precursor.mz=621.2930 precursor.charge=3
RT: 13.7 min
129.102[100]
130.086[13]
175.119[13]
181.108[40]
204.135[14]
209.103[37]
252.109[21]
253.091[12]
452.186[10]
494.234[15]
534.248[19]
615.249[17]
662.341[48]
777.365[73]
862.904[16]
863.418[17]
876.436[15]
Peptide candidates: {"HADQYKDQVDK(+43.01)MNAR": "70%"}
Fragment assignments: 175.119 [y1], 662.341 [y5], 777.365 [y6], 876.436 [y7], 862.904 [y14++], 209.103 [b2], 452.186 [b4], 615.249 [b5], 494.234 [y8-NH3++], 534.248 [b9-H2O++], 181.108 [a2]

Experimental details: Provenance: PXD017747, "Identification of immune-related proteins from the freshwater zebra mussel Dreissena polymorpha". Derived from Dreissena polymorpha. Digestion enzyme: trypsin. The mass spectrometer was Q Exactive HF.